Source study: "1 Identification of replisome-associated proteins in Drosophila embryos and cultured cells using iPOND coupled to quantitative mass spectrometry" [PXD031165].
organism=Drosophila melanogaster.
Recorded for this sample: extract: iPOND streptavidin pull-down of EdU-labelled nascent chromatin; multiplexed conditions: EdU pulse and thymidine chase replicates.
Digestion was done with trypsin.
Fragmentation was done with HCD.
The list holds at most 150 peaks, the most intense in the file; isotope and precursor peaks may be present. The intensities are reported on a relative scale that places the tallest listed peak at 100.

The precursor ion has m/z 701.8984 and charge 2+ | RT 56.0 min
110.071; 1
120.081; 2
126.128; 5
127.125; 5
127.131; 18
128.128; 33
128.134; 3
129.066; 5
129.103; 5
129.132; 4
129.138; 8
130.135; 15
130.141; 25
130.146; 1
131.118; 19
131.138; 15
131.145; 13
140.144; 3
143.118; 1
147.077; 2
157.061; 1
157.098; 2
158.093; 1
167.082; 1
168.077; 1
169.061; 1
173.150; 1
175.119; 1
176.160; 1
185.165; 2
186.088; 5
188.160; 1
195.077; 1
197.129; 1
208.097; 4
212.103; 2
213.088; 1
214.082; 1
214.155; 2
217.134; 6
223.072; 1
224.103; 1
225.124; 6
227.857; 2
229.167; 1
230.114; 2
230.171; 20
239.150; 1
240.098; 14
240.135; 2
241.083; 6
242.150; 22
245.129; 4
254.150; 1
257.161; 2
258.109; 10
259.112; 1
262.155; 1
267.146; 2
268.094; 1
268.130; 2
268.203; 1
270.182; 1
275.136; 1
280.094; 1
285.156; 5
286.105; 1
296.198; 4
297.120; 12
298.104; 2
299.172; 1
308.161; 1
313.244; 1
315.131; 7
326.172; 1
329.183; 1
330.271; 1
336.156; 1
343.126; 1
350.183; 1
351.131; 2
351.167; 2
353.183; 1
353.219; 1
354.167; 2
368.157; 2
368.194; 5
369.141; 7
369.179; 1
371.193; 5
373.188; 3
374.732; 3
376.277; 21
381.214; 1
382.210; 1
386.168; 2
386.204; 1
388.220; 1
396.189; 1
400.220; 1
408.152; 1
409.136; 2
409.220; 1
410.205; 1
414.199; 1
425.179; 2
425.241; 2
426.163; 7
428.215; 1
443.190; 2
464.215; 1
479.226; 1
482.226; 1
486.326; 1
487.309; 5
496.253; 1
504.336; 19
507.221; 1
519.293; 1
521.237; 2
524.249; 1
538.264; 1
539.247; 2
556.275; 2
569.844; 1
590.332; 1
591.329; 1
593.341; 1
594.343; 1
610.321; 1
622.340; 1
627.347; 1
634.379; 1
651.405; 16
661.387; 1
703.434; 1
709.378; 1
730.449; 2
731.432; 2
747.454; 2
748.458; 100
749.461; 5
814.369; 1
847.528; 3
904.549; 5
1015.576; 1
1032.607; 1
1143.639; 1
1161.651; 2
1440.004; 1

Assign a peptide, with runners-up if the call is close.
LQEQGVPFQK(+229.16)
Match probability: 0.99

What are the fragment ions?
{"120.08": "immonium F", "126.13": "reporter ion", "127.13": "reporter ion", "127.13": "reporter ion", "128.13": "reporter ion", "128.13": "reporter ion", "129.10": "internal-GV-CO", "129.13": "reporter ion", "129.14": "reporter ion", "130.14": "reporter ion", "130.14": "reporter ion", "130.15": "reporter ion", "131.14": "reporter ion", "131.15": "reporter ion", "157.10": "internal-GV", "158.09": "internal-QG-CO", "186.09": "internal-QG", "197.13": "internal-VP", "214.16": "a(2)", "217.13": "internal-PF-CO", "225.12": "b(2)-NH3", "230.11": "internal-QE-CO", "230.17": "cleaved tag", "240.10": "internal-QE-H2O", "242.15": "b(2)", "245.13": "internal-PF", "254.15": "internal-GVP", "258.11": "internal-QE", "259.11": "internal-QE isotope", "285.16": "internal-QGV", "297.12": "internal-EQG-H2O", "315.13": "internal-EQG", "353.18": "b(3)-H2O", "354.17": "b(3)-NH3", "368.16": "internal-QEQ-H2O", "371.19": "b(3)", "373.19": "internal-PFQ", "376.28": "y(1)", "382.21": "internal-QGVP", "386.17": "internal-QEQ", "414.20": "internal-EQGV", "443.19": "internal-QEQG", "482.23": "b(4)-NH3", "486.33": "y(2)-H2O", "487.31": "y(2)-NH3", "504.34": "y(2)", "538.26": "b(5)-H2O", "539.25": "b(5)-NH3", "556.28": "b(5)", "634.38": "y(3)-NH3", "651.41": "y(3)", "730.45": "y(4)-H2O", "731.43": "y(4)-NH3", "748.46": "y(4)", "749.46": "y(4) isotope", "847.53": "y(5)", "904.55": "y(6)", "1015.58": "y(7)-NH3", "1032.61": "y(7)", "1143.64": "y(8)-H2O", "1161.65": "y(8)"}

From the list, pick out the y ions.
y1, y2, y3, y4, y5, y6, y7 and y8.

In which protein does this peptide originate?
Short/branched chain specific acyl-CoA dehydrogenase, mitochondrial (CG3902, Q95U46), residues 336 to 345 (other genes whose proteins hold it: 1).

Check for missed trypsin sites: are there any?
Zero missed sites.

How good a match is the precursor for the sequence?
Taking 701.8982 as the calculated m/z, the error equals +0.2 ppm.